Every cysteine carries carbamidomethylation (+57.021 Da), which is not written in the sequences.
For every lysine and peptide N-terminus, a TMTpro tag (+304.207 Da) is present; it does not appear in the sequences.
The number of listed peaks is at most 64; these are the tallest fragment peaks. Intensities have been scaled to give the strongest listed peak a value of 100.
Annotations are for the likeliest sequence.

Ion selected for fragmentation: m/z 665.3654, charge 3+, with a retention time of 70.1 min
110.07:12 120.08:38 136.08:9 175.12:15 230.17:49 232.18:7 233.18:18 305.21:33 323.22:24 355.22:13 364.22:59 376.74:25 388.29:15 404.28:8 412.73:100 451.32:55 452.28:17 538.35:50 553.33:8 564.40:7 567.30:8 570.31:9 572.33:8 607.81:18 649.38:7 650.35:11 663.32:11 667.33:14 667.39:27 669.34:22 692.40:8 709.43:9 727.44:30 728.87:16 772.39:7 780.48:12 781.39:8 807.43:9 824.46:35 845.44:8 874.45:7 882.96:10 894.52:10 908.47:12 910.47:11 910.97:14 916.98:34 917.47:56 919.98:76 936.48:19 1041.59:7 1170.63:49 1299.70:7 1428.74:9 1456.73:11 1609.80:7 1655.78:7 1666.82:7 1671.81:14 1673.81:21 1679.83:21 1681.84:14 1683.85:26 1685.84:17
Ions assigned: y1 +K (451.32), y2 +S (538.35), y3 +E (667.39), y4 +L (780.48), y5 +N (894.52), y6 +F (1041.59), y7 +E (1170.63), b1 +F (452.28), b2 +T (553.33), b3 +R (709.43), b3^2+ (355.22), b4 +N(+0.98) (824.46), b4^2+ (412.73), b7^2+ +EFN (607.81), b9 +LE (1456.73), b9^2+ (728.87), b10^2+ +S (772.39), y3-H2O (649.38), b3-NH3 (692.40), b4-NH3 (807.43), b5-NH3 (936.48), a9 (1428.74), Imm-F (120.08), cleaved tag (305.21)
Interpretation: FTRN(+0.98)EFNLESK [confident, 99%]
Mods: deamidation on N4
Elemental formula: C77[13C]14H142N18[15N]4O27
Calculated mass: 1993.0766 Da
Precursor mass error: -1.1 ppm
Share of listed intensity explained: 44%
Measured neutral mass: 1993.074 Da
Order taken from the database: none

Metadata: The origin of the sample is Homo sapiens. The protease used was trypsin. Data were collected with HCD fragmentation on Orbitrap Exploris 480.